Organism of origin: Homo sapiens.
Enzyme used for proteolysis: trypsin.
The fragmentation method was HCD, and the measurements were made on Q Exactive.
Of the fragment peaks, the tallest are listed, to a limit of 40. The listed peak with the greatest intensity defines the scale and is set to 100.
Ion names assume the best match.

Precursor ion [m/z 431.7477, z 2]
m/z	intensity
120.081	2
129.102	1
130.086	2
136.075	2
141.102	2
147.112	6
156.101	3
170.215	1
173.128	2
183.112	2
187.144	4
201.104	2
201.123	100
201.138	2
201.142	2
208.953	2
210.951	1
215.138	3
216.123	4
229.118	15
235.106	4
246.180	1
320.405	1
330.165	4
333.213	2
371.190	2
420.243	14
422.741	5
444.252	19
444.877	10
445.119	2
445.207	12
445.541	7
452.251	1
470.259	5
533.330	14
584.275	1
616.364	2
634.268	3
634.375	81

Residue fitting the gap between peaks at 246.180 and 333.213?
Gap of 87.033 observed, consistent with residue mass 87.032 for serine (S).

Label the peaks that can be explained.
147.112 [y1+ +K], 246.180 [y2+ +V], 333.213 [y3+ +S], 420.243 [y4+ +S], 533.330 [y5+ +L], 634.375 [y6+ +T], 229.118 [b2+ +DI], 330.165 [b3+ +T], 129.102 [y1-H2O+], 130.086 [y1-NH3+], 616.364 [y6-H2O+], 201.123 [a2+], 422.741 [precursor-H2O++], 187.144 [internal IT-CO], 215.138 [internal IT]

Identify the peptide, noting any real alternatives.
DITLSSVK
Confidence in the match: 99%
Lower-ranked matches: none close

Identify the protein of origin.
Galectin-3-binding protein (LGALS3BP, Q08380), residues 218 to 225.

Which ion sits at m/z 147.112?
The signal at m/z 147.112 corresponds to y1+, namely the last residue (K), charge 1+.

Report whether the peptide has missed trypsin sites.
No.

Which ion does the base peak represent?
Assignment for m/z 201.123: a2+, i.e. the first 2 residues (DI), charge 1+, minus CO.